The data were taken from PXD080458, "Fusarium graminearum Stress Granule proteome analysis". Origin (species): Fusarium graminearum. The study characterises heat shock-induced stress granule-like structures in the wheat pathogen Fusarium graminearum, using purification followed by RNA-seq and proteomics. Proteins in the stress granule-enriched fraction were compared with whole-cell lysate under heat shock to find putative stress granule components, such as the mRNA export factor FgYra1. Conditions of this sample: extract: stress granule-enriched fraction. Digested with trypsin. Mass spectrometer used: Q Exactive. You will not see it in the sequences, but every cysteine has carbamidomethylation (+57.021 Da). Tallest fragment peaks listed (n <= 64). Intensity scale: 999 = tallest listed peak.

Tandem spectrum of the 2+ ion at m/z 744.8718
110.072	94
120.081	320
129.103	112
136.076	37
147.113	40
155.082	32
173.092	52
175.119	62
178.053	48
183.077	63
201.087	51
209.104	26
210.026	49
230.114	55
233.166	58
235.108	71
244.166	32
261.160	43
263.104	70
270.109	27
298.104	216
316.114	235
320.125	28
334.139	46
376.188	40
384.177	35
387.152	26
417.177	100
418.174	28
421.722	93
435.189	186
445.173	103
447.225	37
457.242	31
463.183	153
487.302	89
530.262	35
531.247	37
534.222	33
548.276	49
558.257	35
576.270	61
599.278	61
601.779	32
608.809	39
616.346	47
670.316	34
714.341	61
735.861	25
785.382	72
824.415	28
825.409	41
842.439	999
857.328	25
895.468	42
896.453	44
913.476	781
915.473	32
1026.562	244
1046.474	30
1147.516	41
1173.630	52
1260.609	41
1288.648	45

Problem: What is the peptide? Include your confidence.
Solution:
  EADFIAPEESRPK [confident]

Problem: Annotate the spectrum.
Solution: 120.081 F immonium, 129.103 y1-H2O, 147.113 y1, 173.092 a2, 183.077 b2-H2O, 201.087 b2, 233.166 FI-CO internal, 235.108 DF-CO internal, 244.166 y2, 261.160 FI internal, 263.104 DF internal, 298.104 b3-H2O, 316.114 b3, 334.139 ADF internal, 376.188 DFI internal, 421.722 y7++, 435.189 a4, 445.173 b4-H2O, 447.225 ADFI internal, 457.242 y8++, 463.183 b4, 487.302 y4, 548.276 a5, 558.257 b5-H2O, 576.270 b5, 599.278 PEESR internal, 616.346 y5, 735.861 parent-H2O++, 825.409 y7-NH3, 842.439 y7, 895.468 y8-H2O, 896.453 y8-NH3, 913.476 y8, 1026.562 y9, 1173.630 y10, 1288.648 y11

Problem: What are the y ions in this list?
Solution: y1, y2, y4, y5, y7, y8, y9, y10 and y11.

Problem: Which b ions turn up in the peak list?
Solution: b2, b3, b4 and b5.

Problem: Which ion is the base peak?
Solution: At m/z 842.439 the ion is y7, which denotes the last 7 residues (PEESRPK), charge 1+.

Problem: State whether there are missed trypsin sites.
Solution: It has none.